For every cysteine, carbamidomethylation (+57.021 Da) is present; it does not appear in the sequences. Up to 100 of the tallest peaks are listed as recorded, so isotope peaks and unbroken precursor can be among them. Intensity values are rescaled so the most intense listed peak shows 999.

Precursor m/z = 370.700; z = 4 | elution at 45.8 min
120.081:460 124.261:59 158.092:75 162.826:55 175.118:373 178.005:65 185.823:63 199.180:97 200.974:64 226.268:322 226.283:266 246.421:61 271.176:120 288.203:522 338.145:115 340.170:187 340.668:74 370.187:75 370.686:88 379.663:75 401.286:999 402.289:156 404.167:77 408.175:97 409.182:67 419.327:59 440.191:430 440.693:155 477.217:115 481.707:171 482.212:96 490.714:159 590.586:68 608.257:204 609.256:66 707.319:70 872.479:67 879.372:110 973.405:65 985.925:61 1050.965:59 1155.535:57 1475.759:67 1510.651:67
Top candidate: FGHEHVGDTVLLR
Chance of being right: 0.99
Runners-up: none
Modified residues: none | Explained intensity: 64%
Annotated peaks: 175.118 y1 | 288.203 y2 | 401.286 y3 | 608.257 b5 | 707.319 b6 | 879.372 b8 | 440.191 b8²⁺ | 490.714 b9²⁺ | 158.092 y1-NH3 | 271.176 y2-NH3 | 481.707 b9-H2O²⁺ | 404.167 int HEH | 409.182 int HVGD | 120.081 Imm-F | 402.289 y3 isotope | 440.693 b8²⁺ isotope | 482.212 b9-H2O²⁺ isotope | 609.256 b5 isotope

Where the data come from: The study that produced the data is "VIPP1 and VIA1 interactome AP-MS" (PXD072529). Species listed for the study: Synechocystis sp. PCC 6803 and Chlamydomonas reinhardtii. Protease used: trypsin. The experiment used HCD for fragmentation.